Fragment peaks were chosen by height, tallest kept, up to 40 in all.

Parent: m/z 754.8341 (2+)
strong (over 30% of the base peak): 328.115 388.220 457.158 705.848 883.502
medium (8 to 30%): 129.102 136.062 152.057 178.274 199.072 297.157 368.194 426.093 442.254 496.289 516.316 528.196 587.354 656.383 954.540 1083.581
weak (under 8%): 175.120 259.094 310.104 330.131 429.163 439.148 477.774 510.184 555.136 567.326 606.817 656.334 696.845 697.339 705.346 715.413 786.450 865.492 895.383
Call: unidentified
Observed mass: 1507.654 Da

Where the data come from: Species in the dataset: Saccharomyces cerevisiae and Homo sapiens. Experimental condition: extract: phosphopeptides (Fe(III)-IMAC enrichment). The spectra were recorded on Orbitrap Fusion Lumos.